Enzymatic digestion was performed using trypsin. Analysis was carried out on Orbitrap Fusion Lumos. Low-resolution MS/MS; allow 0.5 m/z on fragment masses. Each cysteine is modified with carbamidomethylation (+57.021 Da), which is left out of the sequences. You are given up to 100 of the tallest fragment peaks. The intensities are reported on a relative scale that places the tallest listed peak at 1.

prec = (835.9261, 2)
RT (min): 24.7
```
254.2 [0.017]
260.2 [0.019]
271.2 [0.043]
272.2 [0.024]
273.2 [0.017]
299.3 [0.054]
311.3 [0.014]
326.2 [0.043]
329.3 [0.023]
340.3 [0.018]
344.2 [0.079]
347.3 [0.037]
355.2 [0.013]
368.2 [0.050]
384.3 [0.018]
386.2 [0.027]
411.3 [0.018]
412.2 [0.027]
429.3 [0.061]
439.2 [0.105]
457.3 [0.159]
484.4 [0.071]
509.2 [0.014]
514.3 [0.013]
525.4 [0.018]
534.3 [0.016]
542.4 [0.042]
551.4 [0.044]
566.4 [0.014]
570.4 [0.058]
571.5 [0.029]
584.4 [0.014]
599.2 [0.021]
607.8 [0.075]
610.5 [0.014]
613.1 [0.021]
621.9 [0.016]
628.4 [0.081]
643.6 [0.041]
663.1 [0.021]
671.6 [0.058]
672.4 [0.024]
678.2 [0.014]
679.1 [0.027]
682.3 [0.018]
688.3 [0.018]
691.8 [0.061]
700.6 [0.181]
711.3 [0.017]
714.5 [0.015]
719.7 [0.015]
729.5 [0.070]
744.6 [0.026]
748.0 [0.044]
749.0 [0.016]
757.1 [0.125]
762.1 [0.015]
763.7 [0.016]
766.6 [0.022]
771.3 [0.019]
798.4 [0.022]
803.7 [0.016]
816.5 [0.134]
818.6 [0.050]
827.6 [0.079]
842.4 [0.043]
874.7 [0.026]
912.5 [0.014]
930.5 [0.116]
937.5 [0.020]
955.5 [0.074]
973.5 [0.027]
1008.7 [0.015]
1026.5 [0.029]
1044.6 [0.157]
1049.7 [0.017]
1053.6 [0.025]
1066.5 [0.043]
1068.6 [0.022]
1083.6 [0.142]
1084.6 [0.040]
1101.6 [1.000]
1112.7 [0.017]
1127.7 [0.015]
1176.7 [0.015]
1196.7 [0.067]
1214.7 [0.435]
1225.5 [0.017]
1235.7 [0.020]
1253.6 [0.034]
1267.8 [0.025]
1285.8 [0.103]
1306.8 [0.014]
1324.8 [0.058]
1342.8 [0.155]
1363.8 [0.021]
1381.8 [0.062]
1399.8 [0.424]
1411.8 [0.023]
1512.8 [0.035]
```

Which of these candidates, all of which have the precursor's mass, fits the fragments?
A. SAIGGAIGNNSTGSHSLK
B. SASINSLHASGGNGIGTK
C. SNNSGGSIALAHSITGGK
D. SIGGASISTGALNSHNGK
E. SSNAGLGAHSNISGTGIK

Option A: SAIGGAIGNNSTGSHSLK.

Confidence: highly likely, 95%
Marked peaks:
| m/z | ion |
|---|---|
| 260.2 | y2 |
| 347.3 | y3 |
| 368.2 | b5-H2O |
| 386.2 | b5 |
| 429.3 | a6 |
| 439.2 | b6-H2O |
| 457.3 | b6 |
| 484.4 | y4 |
| 551.4 | y11++ |
| 570.4 | b7 |
| 628.4 | y6 |
| 643.6 | y13++ |
| 700.6 | y15++ |
| 729.5 | y7 |
| 757.1 | y16++ |
| 816.5 | y8 |
| 930.5 | y9 |
| 1044.6 | y10 |
| 1083.6 | b13-NH3 or y11-H2O |
| 1101.6 | y11 |
| 1196.7 | y12-H2O |
| 1214.7 | y12 |
| 1267.8 | y13-H2O |
| 1285.8 | y13 |
| 1342.8 | y14 |
| 1381.8 | y15-H2O |
| 1399.8 | y15 |
| 1411.8 | b16 |
| 1512.8 | y16 |